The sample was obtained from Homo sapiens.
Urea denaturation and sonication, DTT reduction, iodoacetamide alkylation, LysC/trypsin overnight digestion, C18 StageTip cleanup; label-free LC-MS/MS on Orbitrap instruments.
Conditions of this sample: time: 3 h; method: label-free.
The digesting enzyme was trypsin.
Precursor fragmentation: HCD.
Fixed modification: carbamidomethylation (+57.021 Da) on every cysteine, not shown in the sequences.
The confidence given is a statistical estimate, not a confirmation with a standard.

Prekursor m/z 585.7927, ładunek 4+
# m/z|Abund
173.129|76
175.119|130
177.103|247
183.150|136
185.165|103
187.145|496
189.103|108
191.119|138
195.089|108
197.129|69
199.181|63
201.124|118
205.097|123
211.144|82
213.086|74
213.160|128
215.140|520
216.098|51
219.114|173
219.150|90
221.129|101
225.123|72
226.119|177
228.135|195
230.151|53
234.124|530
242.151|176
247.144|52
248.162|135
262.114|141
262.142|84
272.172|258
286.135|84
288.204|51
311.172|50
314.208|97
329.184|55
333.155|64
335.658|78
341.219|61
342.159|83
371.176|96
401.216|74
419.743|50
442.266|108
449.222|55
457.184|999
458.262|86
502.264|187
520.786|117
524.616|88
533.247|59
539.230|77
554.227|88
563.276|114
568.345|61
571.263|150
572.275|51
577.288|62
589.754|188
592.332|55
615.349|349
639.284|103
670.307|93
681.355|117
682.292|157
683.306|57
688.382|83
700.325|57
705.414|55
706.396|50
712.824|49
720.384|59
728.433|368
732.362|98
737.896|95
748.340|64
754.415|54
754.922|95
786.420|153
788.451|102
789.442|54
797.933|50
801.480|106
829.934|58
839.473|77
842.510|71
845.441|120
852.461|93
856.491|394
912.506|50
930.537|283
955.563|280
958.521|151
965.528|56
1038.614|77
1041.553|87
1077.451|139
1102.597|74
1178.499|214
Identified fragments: 195.089: b2; 230.151: y2-H2O; 248.162: y2; 342.159: b3; 457.184: b4; 524.616: y14+++; 554.227: b5; 592.332: y6; 681.355: y12++; 682.292: b6; 688.382: y7-NH3; 705.414: y7; 737.896: y13++; 786.420: y14++; 788.451: y8-CH4SO; 797.933: y15-CH4SO++; 829.934: y15++; 852.461: y8; 965.528: y9; 1102.597: y10
Proposed sequence: HGFDPQSPLCVHIM[+15.9949]LSGTVTK
Assignment confidence: confident, 99%
Mods: oxidation on M14; Molecular formula: C102H162N28O31S2; Calculated mass: 2339.1402 Da; Matched intensity: 21%; Bonds covered: 14 of 20; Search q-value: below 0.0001; Protein match: Protein CREG1 (CREG1, O75629); Protein positions: 138-158; Neutral mass: 2339.142 Da
Probable co-eluting peptide: TLVQILTEPR [z=2] - 175.119: y1; 215.140: b2; 272.172: y2; 314.208: b3; 401.216: y3; 442.266: b4; 502.264: y4; 615.349: y5; 728.433: y6; 856.491: y7; 955.563: y8